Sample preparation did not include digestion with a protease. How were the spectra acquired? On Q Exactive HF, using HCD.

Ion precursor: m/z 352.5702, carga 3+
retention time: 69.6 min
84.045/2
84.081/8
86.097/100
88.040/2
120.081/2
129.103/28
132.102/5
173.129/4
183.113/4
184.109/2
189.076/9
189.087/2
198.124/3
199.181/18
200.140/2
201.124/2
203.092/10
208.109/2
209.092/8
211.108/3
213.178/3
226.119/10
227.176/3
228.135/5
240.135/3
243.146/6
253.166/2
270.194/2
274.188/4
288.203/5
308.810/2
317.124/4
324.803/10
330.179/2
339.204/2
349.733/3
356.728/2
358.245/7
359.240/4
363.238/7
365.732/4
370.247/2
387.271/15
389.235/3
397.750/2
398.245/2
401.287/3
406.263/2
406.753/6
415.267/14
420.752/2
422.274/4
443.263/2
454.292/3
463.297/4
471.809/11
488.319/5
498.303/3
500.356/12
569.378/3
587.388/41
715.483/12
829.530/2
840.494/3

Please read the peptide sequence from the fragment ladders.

Precursor m/z = 352.5702, charge = 3+, neutral mass = 1054.689 Da.

Series: y; read from: C-terminus; start: water plus a proton (19.018):
y2 274.188: +255.170 = maybe R + V; order not shown
y3 387.271: +113.083 = L/I
y4 500.356: +113.085 = L/I
y5 587.388: +87.032 = S
y6 715.483: +128.095 = K
y7 829.530: +114.047 = N
Last y ion to MH+: 226.17 = maybe L/I + L/I

Reading, N- to C-terminus: [226.17 Da]NKSLL[255.170 Da] (unresolved stretches are given as masses). Each L may be isoleucine.

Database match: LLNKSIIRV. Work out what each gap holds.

226.17 = LL (calculated 226.168)
255.170 = RV (calculated 255.170)
Whole peptide: calculated 1054.686 Da, measured 1054.689.

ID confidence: very strong
Labelled peaks: [(84.081, "immonium K-NH3"), (86.097, "immonium L/I"), (173.129, "internal SI-CO"), (183.113, "internal SI-H2O"), (199.181, "a_2"), (200.140, "internal LN-CO"), (201.124, "internal SI"), (227.176, "b_2"), (228.135, "internal LN"), (243.146, "internal NK"), (270.194, "internal IR"), (274.188, "y_2"), (330.179, "internal NKS"), (349.733, "y_6-NH3^2+"), (358.245, "y_6^2+"), (370.247, "y_3-NH3"), (387.271, "y_3"), (406.263, "y_7-H2O^2+"), (406.753, "y_7-NH3^2+"), (415.267, "y_7^2+"), (443.263, "internal LNKS"), (463.297, "y_8-NH3^2+"), (471.809, "y_8^2+"), (500.356, "y_4"), (569.378, "y_5-H2O"), (587.388, "y_5"), (715.483, "y_6"), (829.530, "y_7")]